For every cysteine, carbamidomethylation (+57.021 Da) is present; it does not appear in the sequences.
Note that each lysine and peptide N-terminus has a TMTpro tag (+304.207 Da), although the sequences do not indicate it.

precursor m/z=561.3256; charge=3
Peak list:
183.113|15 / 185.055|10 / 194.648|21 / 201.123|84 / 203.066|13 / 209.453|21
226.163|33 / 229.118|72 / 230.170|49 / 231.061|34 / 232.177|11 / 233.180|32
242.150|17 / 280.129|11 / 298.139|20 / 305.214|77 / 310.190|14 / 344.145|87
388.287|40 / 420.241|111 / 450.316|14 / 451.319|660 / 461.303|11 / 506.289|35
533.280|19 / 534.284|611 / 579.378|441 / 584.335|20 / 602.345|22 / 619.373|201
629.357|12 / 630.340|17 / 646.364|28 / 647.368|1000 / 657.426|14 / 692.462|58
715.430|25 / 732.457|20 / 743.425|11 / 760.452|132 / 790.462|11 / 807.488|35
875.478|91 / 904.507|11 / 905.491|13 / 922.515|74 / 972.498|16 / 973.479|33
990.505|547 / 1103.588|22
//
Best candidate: DNLLDDLQK
P(correct): 99%
Modified residues: only the fixed ones; Elemental formula: C61[13C]14H126N14[15N]4O24; Precursor mass error: +0.4 ppm; From protein: Desmin (DES, A0A9F2KTA2); Position in protein: 170-178; Stretches of unproven order: none
Annotation:
m/z 201.123: LD-28 internal
m/z 203.066: DD-28 internal
m/z 226.163: y1^2
m/z 229.118: LD internal
m/z 231.061: DD internal
m/z 242.150: LQ internal
m/z 305.214: tag ion
m/z 344.145: LDD internal
m/z 420.241: b1
m/z 451.319: y1
m/z 506.289: a2
m/z 534.284: b2
m/z 579.378: y2
m/z 619.373: a3
m/z 629.357: b3-18
m/z 630.340: b3-17
m/z 647.368: b3
m/z 692.462: y3
m/z 732.457: a4
m/z 743.425: b4-17
m/z 760.452: b4
m/z 790.462: y4-17
m/z 807.488: y4
m/z 875.478: b5
m/z 904.507: y5-18
m/z 905.491: y5-17
m/z 922.515: y5
m/z 972.498: b6-18
m/z 973.479: b6-17
m/z 990.505: b6
m/z 1103.588: b7

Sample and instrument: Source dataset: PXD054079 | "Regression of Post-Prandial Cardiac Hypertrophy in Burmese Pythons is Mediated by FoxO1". The sample derives from Python bivittatus. Sample conditions: material: heart ventricle tissue; mixed: pooled feeding timepoints (TMT multiplex). Cleaved with trypsin. Data were collected on Q Exactive HF-X. The software merged each recognised isotope cluster into one peak at charge 1.